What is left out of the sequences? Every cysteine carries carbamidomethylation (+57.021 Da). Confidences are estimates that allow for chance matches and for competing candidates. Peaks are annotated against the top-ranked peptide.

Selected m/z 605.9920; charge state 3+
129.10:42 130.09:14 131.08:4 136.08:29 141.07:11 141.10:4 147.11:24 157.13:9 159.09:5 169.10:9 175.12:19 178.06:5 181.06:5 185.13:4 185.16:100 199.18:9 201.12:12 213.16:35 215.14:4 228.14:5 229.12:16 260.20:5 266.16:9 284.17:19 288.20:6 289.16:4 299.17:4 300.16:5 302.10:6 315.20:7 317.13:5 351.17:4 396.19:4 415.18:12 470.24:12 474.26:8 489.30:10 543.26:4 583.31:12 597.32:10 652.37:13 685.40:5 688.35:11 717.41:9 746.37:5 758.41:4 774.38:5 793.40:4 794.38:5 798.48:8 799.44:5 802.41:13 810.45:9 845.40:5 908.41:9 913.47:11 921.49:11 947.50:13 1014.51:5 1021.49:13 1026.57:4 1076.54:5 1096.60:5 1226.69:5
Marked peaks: y1 = 147.11 | y2 = 284.17 | y4 = 470.24 | y5 = 583.31 | y7 = 810.45 | y8 = 947.50 | y8++ = 474.26 | y9 = 1076.54 | y12++ = 688.35 | y14++ = 802.41 | b2 = 213.16 | y1-H2O = 129.10 | y1-NH3 = 130.09 | y2-H2O = 266.16 | y3-NH3 = 396.19 | y14-H2O++ = 793.40 | a2 = 185.16 | int(LD-CO) = 201.12 | int(NI) = 228.14 | int(LD) = 229.12 | int(LDA) = 300.16 | int(DAD) = 302.10 | int(LDAD) = 415.18
Sequence: VILDADLEHNILGEHK, probability 99%
Theoretical neutral mass: 1814.9527 Da
Precursor mass error: +0.8 ppm
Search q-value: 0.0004
Source protein: VWFD domain-containing protein (DPMN_057009, A0A9D4HU52)
Order not shown by the fragments: V1-I2, L3-D4, A5-L7, N10-I11, G13-E14

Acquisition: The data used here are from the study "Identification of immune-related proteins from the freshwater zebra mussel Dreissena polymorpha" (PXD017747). This sample is of Dreissena polymorpha origin. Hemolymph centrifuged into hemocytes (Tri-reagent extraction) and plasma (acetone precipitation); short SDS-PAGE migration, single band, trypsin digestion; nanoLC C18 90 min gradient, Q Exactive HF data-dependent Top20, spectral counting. Digested with trypsin. The data come from Q Exactive HF.